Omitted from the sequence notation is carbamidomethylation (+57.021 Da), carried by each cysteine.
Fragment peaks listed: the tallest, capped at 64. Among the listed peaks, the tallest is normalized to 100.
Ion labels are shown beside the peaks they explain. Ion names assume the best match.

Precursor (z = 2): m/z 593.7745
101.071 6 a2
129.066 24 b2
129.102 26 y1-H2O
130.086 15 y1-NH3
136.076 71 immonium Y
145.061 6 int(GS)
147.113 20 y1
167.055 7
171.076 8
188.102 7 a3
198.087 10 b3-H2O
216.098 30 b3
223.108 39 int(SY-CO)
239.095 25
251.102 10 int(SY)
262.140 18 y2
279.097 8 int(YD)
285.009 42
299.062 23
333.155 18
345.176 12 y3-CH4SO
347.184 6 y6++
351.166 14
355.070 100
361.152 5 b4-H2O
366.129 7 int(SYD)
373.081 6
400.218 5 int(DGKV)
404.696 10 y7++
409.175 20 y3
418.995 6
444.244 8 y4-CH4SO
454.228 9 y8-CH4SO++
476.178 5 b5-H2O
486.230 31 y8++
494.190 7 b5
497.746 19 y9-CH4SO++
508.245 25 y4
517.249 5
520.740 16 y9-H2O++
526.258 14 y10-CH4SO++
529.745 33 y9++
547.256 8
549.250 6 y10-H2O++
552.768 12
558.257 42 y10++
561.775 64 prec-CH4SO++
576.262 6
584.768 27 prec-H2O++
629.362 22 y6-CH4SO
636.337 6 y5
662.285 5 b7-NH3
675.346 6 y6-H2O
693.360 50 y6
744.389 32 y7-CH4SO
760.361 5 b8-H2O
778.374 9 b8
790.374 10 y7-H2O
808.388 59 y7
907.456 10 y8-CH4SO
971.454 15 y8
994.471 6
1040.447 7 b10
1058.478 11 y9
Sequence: AGSYDGKVM[Oxidation]DK - 99%
Modified residues: oxidation on M9
Elemental formula: C49H79N13O19S
Theoretical neutral mass: 1185.5336 Da
Precursor mass error: +0.7 ppm
Matched intensity: 76%
Cleavages seen: 10 of 10
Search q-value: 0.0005
Protein: Large ribosomal subunit protein uL10 (rplJ, Q2SU17)
Observed mass: 1185.534 Da
Order not shown by the fragments: none

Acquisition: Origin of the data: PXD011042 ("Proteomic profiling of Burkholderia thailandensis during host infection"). Species listed for the study: Homo sapiens and Burkholderia thailandensis. Sample conditions: extract: total lysate (input); fraction: gel band 9. The sample was digested using trypsin. Recorded on Q Exactive.